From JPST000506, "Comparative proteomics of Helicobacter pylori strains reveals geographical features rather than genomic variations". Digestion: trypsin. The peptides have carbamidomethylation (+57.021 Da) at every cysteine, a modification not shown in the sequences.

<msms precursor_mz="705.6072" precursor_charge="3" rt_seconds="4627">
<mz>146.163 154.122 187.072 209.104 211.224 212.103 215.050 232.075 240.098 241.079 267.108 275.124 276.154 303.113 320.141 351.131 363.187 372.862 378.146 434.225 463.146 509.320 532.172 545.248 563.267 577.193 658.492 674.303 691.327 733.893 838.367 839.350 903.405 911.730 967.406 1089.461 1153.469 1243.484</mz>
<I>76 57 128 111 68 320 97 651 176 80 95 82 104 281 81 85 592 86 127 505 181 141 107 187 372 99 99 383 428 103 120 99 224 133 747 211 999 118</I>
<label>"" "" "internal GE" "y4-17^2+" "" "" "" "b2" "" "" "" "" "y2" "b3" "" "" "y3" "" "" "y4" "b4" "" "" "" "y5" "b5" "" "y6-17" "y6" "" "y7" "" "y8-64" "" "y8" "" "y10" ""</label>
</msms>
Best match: ACACNEQQGEEM[Oxidation]QEASEK
Confidence: 99%
PTMs: oxidation on M12
Elemental formula: C79H127N25O37S3
Calculated monoisotopic mass: 2113.7987 Da
Precursor error: +0.5 ppm
Matched intensity: 69%
Bond coverage: 12 of 17
Source protein: Protein GrpE (grpE, A0AAE7DTC8)
Position in protein: 23-40
Protein's organism: Helicobacter pylori
Measured neutral mass: 2113.800 Da